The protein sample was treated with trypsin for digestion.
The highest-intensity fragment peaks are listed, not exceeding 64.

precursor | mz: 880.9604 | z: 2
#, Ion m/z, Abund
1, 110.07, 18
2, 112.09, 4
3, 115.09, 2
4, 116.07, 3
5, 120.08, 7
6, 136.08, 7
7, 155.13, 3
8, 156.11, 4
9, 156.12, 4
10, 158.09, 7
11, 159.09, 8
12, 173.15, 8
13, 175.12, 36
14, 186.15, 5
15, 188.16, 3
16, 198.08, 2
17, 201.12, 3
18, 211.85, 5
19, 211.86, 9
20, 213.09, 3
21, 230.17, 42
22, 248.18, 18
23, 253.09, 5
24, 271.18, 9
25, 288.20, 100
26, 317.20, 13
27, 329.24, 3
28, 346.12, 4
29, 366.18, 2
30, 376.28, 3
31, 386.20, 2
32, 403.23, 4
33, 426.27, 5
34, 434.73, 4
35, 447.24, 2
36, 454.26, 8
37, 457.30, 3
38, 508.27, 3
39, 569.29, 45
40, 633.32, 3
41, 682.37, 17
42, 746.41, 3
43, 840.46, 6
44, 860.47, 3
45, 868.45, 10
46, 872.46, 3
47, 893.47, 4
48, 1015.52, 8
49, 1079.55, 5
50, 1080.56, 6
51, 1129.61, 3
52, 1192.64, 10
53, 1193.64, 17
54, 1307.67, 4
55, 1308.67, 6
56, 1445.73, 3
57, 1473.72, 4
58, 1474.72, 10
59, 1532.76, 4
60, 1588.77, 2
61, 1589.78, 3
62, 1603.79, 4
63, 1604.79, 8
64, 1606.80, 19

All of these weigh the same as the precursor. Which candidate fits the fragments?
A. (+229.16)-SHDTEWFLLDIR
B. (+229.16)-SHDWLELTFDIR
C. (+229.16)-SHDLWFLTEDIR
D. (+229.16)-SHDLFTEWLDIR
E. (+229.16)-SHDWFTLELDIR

Pick C, (+229.16)-SHDLWFLTEDIR. b and y ion matches: 9 for A, 12 for B, 18 for C, 11 for D and 9 for E.

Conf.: 0.99
Annotation: imm H (110.07), imm R-NH3 (112.09), imm F (120.08), y1-NH3 (158.09), imm W (159.09), y1 (175.12), tag ion (230.17), internal-HD (253.09), y2-NH3 (271.18), y2 (288.20), b1 (317.20), internal-TED (346.12), internal-HDL (366.18), y3-NH3 (386.20), y3 (403.23), a2 (426.27), y7²⁺ (447.24), b2 (454.26), b6²⁺ (508.27), b3 (569.29), y5 (633.32), b4 (682.37), y6 (746.41), a5 (840.46), b5 (868.45), p-NH3²⁺ (872.46), y7 (893.47), b6 (1015.52), y8 (1079.55), y8 isotope (1080.56), y9 (1192.64), y10 (1307.67), a10 (1445.73), b10 (1473.72)